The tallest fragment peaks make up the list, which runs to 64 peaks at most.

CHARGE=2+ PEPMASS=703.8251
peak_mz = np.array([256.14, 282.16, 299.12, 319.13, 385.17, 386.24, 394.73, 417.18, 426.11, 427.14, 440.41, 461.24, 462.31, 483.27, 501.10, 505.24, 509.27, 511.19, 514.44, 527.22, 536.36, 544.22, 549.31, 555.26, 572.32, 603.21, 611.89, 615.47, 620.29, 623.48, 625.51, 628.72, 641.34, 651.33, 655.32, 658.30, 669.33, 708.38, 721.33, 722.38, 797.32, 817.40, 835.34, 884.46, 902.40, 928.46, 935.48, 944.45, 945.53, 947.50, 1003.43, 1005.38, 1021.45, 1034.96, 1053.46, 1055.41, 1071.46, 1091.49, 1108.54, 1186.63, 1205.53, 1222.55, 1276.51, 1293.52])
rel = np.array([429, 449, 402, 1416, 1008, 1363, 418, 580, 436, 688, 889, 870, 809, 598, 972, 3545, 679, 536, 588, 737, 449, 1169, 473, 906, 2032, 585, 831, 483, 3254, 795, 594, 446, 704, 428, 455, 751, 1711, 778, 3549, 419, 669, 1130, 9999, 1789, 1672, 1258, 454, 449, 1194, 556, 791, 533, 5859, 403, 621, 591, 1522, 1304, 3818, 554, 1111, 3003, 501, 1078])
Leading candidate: IANSWNTDWGDK
Match probability: 99%
Mods: none
Formula: C62H87N17O21
Calculated mass: 1405.6262 Da
Precursor error: +6.7 ppm
Matched intensity: 71%
Cleavages seen: 9 of 11
Stretches of unproven order: G10-K12
Ions assigned: 282.16 is b3-NH3, 299.12 is b3, 319.13 is y3, 386.24 is b4, 505.24 is y4, 511.19 is y8++, 544.22 is a5, 555.26 is b5-NH3, 572.32 is b5, 603.21 is y5-NH3, 611.89 is y10++, 620.29 is y5, 658.30 is a6, 669.33 is b6-NH3, 721.33 is y6, 722.38 is y6 iso1, 817.40 is y7-H2O, 835.34 is y7, 884.46 is b8-H2O, 902.40 is b8, 1003.43 is y8-H2O, 1021.45 is y8, 1071.46 is b9-NH3, 1091.49 is y9-NH3, 1108.54 is y9, 1205.53 is y10-NH3, 1222.55 is y10, 1276.51 is y11-NH3, 1293.52 is y11

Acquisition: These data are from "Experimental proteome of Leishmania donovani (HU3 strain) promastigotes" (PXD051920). The sample under study is from Leishmania donovani. Sample details: strain: HU3; material: promastigote cells; time: mid-logarithmic growth phase; medium: RPMI with 10% fetal bovine serum and hemin. Digested with trypsin. Spectrometer: LTQ Orbitrap Velos. Fragments were measured at unit resolution, so match them within 0.5 m/z.